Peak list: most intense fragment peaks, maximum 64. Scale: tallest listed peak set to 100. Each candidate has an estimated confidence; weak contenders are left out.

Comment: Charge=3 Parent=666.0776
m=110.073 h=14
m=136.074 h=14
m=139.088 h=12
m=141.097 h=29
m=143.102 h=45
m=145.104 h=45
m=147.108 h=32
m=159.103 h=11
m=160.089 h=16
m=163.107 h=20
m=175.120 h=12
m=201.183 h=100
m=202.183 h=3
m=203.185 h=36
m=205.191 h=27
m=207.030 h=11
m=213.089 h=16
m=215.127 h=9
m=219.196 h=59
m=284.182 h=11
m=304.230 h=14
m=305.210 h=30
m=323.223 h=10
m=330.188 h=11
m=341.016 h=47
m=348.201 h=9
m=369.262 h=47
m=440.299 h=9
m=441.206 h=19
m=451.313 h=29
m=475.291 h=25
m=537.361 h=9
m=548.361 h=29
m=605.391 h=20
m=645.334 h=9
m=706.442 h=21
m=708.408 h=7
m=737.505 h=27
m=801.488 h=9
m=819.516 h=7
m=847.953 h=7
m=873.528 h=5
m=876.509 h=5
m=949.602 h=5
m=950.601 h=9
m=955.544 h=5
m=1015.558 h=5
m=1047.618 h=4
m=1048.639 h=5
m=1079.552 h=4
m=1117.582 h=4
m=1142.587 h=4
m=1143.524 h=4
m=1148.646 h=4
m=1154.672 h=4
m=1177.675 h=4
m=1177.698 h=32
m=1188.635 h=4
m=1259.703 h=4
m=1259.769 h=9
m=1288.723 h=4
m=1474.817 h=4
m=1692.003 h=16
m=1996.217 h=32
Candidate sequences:
  [iTRAQ8plex]-K[iTRAQ8plex]PDIDITGPK[iTRAQ8plex] (confidence 99%)
PTMs: an iTRAQ 8-plex tag on the N-terminus, an iTRAQ 8-plex tag on K1 and an iTRAQ 8-plex tag on K10 | Molecular formula: C69[13C]21H154N21[15N]3O25 | Calculated mass: 1995.2133 Da | Precursor error: -1.1 ppm | Matched intensity: 26% | Bond coverage: 7 of 9 | Protein match: Neuroblast differentiation-associated protein AHNAK (AHNAK, Q09666) | Protein positions: 3375-3384 | Neutral mass: 1995.211 Da | Residues whose order the peaks leave open: P2-D3, I4-D5
Peak assignments: 305.210 = tag ion, 369.262 = b1++, 451.313 = y1+, 475.291 = b3++, 548.361 = y2+, 605.391 = y3+, 706.442 = y4+, 737.505 = b1+, 819.516 = y5+, 949.602 = b3+, 1047.618 = y7+, 1177.698 = b5+, 1259.703 = y9+

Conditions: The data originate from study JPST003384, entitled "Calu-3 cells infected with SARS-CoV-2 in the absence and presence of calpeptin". Species of origin: Homo sapiens. Conditions of this sample: strain: Calu-3; material: cells. The digesting enzyme was trypsin. Instrument: TripleTOF 5600.